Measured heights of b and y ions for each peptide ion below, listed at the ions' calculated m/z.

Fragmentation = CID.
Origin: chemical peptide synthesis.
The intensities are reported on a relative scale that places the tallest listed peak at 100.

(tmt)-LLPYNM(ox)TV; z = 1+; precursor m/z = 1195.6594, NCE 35
343.254 9% "b1+"
456.338 55% "b2+"
480.212 1% "y4+"
553.391 3% "b3+"
643.276 2% "y5+"
716.454 19% "b4+"
740.328 90% "y6+"
830.497 39% "b5+"
853.412 56% "y7+"
977.533 30% "b6+"
1078.580 100% "b7+"

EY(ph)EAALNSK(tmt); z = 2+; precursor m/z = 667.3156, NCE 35
345.721 1% "y4++"
373.080 7% "b2+"
376.276 27% "y1+"
463.308 48% "y2+"
481.279 1% "y7++"
502.122 8% "b3+"
573.159 10% "b4+"
577.351 100% "y3+"
602.794 3% "y8++"
644.196 31% "b5+"
690.435 56% "y4+"
757.280 31% "b6+"
761.472 26% "y5+"
832.509 13% "y6+"
871.323 12% "b7+"
958.355 7% "b8+"
961.552 9% "y7+"

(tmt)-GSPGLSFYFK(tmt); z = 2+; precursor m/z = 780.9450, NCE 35
287.192 11% "b1+"
374.224 42% "b2+"
376.276 26% "y1+"
523.344 32% "y2+"
528.298 12% "b4+"
594.337 5% "y8++"
637.853 1% "y9++"
641.382 27% "b5+"
686.407 35% "y3+"
728.414 22% "b6+"
833.476 27% "y4+"
875.482 18% "b7+"
920.508 53% "y5+"
1033.592 8% "y6+"
1038.546 28% "b8+"
1090.613 11% "y7+"
1185.614 18% "b9+"
1187.666 100% "y8+"
1274.698 12% "y9+"

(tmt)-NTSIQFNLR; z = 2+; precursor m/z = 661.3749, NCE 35
288.203 78% "y2+"
339.190 1% "y5++"
344.213 23% "b1+"
402.246 6% "y3+"
445.261 15% "b2+"
489.772 2% "y8++"
532.293 39% "b3+"
549.314 52% "y4+"
645.377 38% "b4+"
677.373 15% "y5+"
773.435 100% "b5+"
790.457 17% "y6+"
877.489 36% "y7+"
920.504 23% "b6+"
978.537 35% "y8+"
1034.547 44% "b7+"
1147.631 32% "b8+"

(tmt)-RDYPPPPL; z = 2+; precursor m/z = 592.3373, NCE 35
229.155 12% "y2+"
326.207 33% "y3+"
381.211 12% "b4++"
386.271 4% "b1+"
423.260 35% "y4+"
429.737 98% "b5++"
478.264 100% "b6++"
501.298 39% "b2+"
520.313 30% "y5+"
526.790 33% "b7++"
664.362 32% "b3+"
683.376 18% "y6+"
761.414 13% "b4+"
798.403 2% "y7+"
858.467 15% "b5+"
955.520 2% "b6+"